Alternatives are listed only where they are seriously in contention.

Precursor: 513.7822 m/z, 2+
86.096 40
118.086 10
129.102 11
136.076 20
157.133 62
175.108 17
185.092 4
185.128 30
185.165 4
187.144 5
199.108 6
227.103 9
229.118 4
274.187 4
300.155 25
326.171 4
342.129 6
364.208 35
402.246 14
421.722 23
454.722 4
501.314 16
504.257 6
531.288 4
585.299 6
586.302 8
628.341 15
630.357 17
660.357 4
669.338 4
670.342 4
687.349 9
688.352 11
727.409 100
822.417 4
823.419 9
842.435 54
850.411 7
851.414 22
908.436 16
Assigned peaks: 118.086 -> y(1) +V, 274.187 -> y(2) +R, 402.246 -> y(3) +Q, 501.314 -> y(4) +V, 630.357 -> y(5) +E, 727.409 -> y(6) +P, 364.208 -> y(6) 2+, 842.435 -> y(7) +D, 421.722 -> y(7) 2+, 185.128 -> b(2) +AI, 300.155 -> b(3) +D, 157.133 -> a(2), 199.108 -> int(PE-CO), 227.103 -> int(PE), 229.118 -> int(ID), 326.171 -> int(IDP), 342.129 -> int(DPE), 86.096 -> imm. L/I
Peptide matches:
- AIDPEVQRV	99%
PTMs: none; Molecular formula: C44H75N13O15; Theoretical neutral mass: 1025.5506 Da; Precursor error: -0.7 ppm; Bonds covered: 7 of 8; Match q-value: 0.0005; Observed mass: 1025.550 Da

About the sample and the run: The origin of the sample is Homo sapiens. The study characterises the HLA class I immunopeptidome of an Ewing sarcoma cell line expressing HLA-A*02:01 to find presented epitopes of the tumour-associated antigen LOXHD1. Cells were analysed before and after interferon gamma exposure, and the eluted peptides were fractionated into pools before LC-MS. HLA-I complexes from SK-N-MC/HLA-A*02:01 cells were immunoprecipitated (bb7.2 then w6/32) and acid-eluted. Peptides were fractionated on monolithic C18 RP-HPLC into pools, then analysed label-free on an Orbitrap Fusion. The sample: run type: fraction series; strain: SK-N-MC expressing HLA-A*02:01; material: cells; health: Ewing sarcoma; treatment: interferon gamma; dose: 100 IU/mL; time: 24 h; extract: HLA class I peptides (bb7.2 immunoprecipitation); fraction: 3. No protease step here; the peptides were measured undigested. Data were collected with HCD fragmentation on Orbitrap Fusion.